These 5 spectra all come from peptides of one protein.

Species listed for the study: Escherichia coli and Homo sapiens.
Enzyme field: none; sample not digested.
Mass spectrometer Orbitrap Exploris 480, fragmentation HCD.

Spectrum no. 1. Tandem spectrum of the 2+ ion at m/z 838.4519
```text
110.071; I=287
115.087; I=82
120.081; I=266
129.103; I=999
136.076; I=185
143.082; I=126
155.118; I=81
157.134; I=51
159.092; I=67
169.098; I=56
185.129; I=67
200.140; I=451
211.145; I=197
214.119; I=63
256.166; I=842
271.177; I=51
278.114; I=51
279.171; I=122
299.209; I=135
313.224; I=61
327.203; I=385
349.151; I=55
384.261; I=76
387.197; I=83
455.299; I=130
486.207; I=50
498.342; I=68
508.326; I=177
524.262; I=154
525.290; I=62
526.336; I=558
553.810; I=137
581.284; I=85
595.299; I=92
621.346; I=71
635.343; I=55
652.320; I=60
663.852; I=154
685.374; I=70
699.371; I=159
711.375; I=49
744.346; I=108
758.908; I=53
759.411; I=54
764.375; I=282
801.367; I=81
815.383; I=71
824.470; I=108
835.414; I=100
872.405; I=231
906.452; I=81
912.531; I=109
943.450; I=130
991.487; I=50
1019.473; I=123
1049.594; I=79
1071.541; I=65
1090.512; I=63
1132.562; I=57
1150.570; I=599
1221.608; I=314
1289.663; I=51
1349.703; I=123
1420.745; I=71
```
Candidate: AALAKAPFAAHGYGAFL
Reliability: secure, 99%
What each peak is: 110.07 is imm. H, 115.09 is a2, 120.08 is imm. F, 136.08 is imm. Y, 143.08 is b2, 157.13 is int. AL-CO, 169.10 is int. AP, 185.13 is int. AL, 200.14 is int. AK, 256.17 is b3, 271.18 is int. AKA, 278.11 is int. GYG, 279.17 is y2, 299.21 is a4, 313.22 is int. LAK, 327.20 is b4, 349.15 is int. GYGA, 384.26 is int. ALAK, 455.30 is b5, 498.34 is a6, 508.33 is b6-H2O, 524.26 is int. PFAAH, 526.34 is b6, 553.81 is b12^2, 581.28 is int. PFAAHG, 635.34 is b13^2, 663.85 is b14^2, 699.37 is b15^2, 758.91 is y15-NH3^2, 759.41 is y15-NH3^2 M+1, 764.38 is y7, 824.47 is b9-NH3, 835.41 is y8, 906.45 is y9, 912.53 is b10, 1049.59 is b11, 1150.57 is y11, 1221.61 is y12, 1349.70 is y13, 1420.75 is y14

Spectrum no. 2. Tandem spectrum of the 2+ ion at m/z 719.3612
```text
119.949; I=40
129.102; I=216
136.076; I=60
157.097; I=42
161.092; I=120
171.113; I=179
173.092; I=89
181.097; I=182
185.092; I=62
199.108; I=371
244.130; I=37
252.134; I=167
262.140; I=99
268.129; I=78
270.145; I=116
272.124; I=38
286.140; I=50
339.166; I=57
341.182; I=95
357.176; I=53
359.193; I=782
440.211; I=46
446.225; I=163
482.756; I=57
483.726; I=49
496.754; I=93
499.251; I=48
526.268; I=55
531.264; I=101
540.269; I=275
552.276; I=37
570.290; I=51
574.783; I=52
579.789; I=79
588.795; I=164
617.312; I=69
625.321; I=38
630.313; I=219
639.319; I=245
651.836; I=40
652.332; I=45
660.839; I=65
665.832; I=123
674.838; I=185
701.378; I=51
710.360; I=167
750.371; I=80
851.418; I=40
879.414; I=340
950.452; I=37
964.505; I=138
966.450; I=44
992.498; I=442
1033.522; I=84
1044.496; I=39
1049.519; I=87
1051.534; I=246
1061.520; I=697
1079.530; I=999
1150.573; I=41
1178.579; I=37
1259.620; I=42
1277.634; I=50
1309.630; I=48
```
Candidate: KMRNGYELSPTAA
Reliability: secure, 99%
What each peak is: 136.08 is imm. Y, 157.10 is int. SP-CO, 161.09 is y2, 171.11 is int. PT-CO, 173.09 is int. TA, 181.10 is int. PT-H2O, 185.09 is int. SP, 199.11 is int. PT, 244.13 is y3-H2O, 252.13 is int. PTA-H2O, 262.14 is y3, 268.13 is int. SPT-H2O, 270.15 is int. PTA, 286.14 is int. SPT, 341.18 is y4-H2O, 357.18 is int. SPTA, 359.19 is y4, 440.21 is b7^2, 446.23 is y5, 496.75 is b8^2, 531.26 is b9-H2O^2, 540.27 is b9^2, 579.79 is b10-H2O^2, 588.80 is b10^2, 630.31 is b11-H2O^2, 639.32 is b11^2, 665.83 is b12-H2O^2, 674.84 is b12^2, 710.36 is prec-H2O^2, 750.37 is b6, 851.42 is y8, 879.41 is b7, 964.51 is a8, 992.50 is b8, 1051.53 is a9, 1061.52 is b9-H2O, 1079.53 is b9, 1178.58 is y11, 1259.62 is b11-H2O, 1277.63 is b11, 1309.63 is y12

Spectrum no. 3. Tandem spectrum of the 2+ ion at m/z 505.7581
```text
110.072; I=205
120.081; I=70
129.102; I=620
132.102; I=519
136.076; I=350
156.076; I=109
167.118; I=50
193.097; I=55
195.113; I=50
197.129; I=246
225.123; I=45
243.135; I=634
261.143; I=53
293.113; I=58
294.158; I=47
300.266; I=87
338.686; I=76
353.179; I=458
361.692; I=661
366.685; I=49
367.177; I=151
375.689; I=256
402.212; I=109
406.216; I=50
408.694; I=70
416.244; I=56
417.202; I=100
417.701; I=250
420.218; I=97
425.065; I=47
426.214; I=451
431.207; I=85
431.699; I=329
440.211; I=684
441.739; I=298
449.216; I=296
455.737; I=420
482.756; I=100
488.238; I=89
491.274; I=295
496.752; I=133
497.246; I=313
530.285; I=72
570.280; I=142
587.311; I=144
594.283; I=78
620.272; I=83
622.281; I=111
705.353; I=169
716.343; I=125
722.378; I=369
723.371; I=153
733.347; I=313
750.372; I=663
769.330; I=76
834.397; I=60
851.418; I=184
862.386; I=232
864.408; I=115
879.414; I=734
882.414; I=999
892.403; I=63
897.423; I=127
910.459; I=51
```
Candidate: KMRNGYEL
Reliability: secure, 99%
What each peak is: 132.10 is y1, 136.08 is imm. Y, 243.14 is y2-H2O, 261.14 is y2, 293.11 is int. YE, 294.16 is b5^2, 366.69 is b6-H2O^2, 367.18 is b6-NH3^2, 375.69 is b6^2, 416.24 is b3, 431.21 is b7-H2O^2, 431.70 is b7-NH3^2, 440.21 is b7^2, 496.75 is prec-H2O^2, 497.25 is prec-NH3^2, 530.29 is b4, 570.28 is b5-NH3, 587.31 is b5, 722.38 is a6, 733.35 is b6-NH3, 750.37 is b6, 851.42 is a7, 862.39 is b7-NH3, 864.41 is y7-H2O, 879.41 is b7, 882.41 is y7

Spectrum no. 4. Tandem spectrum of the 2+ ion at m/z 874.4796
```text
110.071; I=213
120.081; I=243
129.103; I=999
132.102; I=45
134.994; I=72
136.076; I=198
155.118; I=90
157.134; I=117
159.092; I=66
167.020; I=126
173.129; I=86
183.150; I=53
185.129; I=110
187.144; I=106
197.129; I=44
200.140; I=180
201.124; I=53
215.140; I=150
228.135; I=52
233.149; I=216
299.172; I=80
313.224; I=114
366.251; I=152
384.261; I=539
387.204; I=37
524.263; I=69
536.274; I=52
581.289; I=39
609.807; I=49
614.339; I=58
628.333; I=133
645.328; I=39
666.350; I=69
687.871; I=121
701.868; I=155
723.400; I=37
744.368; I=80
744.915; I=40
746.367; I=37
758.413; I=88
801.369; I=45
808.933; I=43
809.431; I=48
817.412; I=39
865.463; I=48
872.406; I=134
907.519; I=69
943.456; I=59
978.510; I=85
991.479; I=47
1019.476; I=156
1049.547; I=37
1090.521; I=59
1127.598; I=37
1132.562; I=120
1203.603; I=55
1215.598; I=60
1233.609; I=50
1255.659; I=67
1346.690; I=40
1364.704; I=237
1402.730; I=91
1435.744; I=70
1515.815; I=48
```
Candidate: LAKAPFAAHGYGAFLTL
Reliability: secure, 99%
What each peak is: 110.07 is imm. H, 120.08 is imm. F, 132.10 is y1, 136.08 is imm. Y, 157.13 is a2, 185.13 is b2, 200.14 is int. AK, 215.14 is y2-H2O, 233.15 is y2, 313.22 is b3, 366.25 is b4-H2O, 384.26 is b4, 387.20 is int. APFA, 524.26 is int. PFAAH, 581.29 is int. PFAAHG, 628.33 is b13^2, 701.87 is b14^2, 758.41 is b15^2, 808.93 is b16^2, 809.43 is y16-NH3^2, 907.52 is b9, 978.51 is y9, 1049.55 is y10, 1127.60 is b11, 1255.66 is b13, 1346.69 is y13-H2O, 1364.70 is y13, 1402.73 is b14, 1435.74 is y14, 1515.82 is b15

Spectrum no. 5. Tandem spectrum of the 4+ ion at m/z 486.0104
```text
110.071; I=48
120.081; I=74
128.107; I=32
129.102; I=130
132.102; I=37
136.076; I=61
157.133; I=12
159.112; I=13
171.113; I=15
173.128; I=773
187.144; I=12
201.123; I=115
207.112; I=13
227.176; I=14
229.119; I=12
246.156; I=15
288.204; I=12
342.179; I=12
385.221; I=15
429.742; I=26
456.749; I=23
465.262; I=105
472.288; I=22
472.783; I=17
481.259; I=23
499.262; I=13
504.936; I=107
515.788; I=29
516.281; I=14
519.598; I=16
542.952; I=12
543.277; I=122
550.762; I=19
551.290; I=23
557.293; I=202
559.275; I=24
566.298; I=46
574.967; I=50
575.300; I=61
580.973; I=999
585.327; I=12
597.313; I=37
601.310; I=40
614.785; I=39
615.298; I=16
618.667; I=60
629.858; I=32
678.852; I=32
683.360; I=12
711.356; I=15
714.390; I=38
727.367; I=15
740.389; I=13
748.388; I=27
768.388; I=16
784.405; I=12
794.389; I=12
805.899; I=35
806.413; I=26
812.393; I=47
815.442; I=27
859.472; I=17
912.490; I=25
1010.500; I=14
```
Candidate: SILDRYYTPTISRERA
Reliability: secure, 99%
What each peak is: 136.08 is imm. Y, 173.13 is a2, 201.12 is b2, 227.18 is int. IL, 229.12 is int. LD, 246.16 is y2, 385.22 is int. LDR, 456.75 is y8-NH3^2, 465.26 is y8^2, 504.94 is y12^3, 515.79 is y9^2, 543.28 is y13^3, 580.97 is y14^3, 597.31 is y10^2, 601.31 is y5-NH3, 618.67 is y15^3, 678.85 is y11^2, 714.39 is y6-NH3, 805.90 is y13-NH3^2, 815.44 is y7-NH3, 912.49 is y8-NH3

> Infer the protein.
Proteasome subunit beta type-2 (PSMB2, P49721, Homo sapiens).

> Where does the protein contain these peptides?
KMRNGYEL (68-75), KMRNGYELSPTAA (68-80), AALAKAPFAAHGYGAFL (122-138), LAKAPFAAHGYGAFLTL (124-140), SILDRYYTPTISRERA (141-156).

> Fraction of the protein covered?
Covered residues: 48/201 (24%).